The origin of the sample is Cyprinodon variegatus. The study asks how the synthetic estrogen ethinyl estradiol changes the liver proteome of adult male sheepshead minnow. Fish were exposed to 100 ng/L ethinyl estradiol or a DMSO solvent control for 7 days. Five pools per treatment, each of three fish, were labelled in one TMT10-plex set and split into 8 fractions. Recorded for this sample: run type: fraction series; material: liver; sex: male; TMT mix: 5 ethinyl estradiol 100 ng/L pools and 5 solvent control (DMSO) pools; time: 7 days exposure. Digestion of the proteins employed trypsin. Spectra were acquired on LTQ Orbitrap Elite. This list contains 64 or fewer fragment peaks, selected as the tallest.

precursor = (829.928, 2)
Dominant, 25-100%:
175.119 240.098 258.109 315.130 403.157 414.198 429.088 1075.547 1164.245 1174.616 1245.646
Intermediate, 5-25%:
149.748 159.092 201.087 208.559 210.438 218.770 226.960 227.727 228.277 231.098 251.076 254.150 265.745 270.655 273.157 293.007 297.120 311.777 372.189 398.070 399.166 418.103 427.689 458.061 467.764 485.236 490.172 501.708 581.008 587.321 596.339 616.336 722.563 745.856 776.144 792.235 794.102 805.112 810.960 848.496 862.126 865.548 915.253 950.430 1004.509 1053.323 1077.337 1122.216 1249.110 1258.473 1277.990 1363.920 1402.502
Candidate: [+42.0106]-ASGGVAVASLWTEVNR, very high, 99%
Modified residues: acetylation on the N-terminus
Theoretical neutral mass: 1657.8424 Da
Matched intensity: 36%
Backbone bonds with an ion: 8 of 15
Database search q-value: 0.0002
Protein: Signal recognition particle subunit SRP72 (A0A3Q2G8N8)
Protein's organism: Cyprinodon variegatus
Measured neutral mass: 1657.841 Da
Residues the ladder does not order: A1-S2, S9-N15
Peak assignments:
- 315.130: b4
- 414.198: b5
- 258.109: b3
- 1245.646: y11
- 240.098: b3-H2O
- 1075.547: y9
- 175.119: y1
- 1174.616: y10
- 297.120: b4-H2O
- 159.092: Imm-W
- 1004.509: y8
- 201.087: b2
- 485.236: b6